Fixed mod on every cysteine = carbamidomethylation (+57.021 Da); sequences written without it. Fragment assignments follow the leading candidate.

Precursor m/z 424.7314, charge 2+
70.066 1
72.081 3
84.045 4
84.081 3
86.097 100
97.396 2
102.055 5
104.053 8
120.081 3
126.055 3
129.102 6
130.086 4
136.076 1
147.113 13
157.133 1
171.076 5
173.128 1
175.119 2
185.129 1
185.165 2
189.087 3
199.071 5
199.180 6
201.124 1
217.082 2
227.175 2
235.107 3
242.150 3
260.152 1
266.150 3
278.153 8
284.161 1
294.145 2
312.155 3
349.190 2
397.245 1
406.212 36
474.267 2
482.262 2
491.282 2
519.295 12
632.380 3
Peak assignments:
immonium E-18 84.045
immonium K-17 84.081
immonium L/I 86.097
a1 102.055
immonium M 104.053
y1-18 129.102
y1-17 130.086
y1 147.113
int SL-28 173.128
a2 189.087
b2-18 199.071
int LL-28 199.180
int SL 201.124
b2 217.082
int LL 227.175
int LGA 242.150
y5^2+ 260.152
y2 278.153
b3-18 312.155
y3 349.190
y4 406.212
b5-18 482.262
y5 519.295
y6 632.380
Sequence: ESLLGAMK (prob. 0.99)
PTMs: none; Chemical formula: C36H65N9O12S; Calculated monoisotopic mass: 847.4473 Da; Bond coverage: 6 of 7; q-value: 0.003; Precursor neutral mass: 847.448 Da; Stretches of unproven order: E1-S2

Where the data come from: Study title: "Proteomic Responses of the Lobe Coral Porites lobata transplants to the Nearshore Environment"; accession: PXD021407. Biological source: Porites lobata. Conditions of this sample: material: coral fragment; extract: host S9 post-mitochondrial protein fraction, tryptic digest. Peptides were generated by digestion with trypsin. Spectra from Q Exactive, fragmentation method HCD.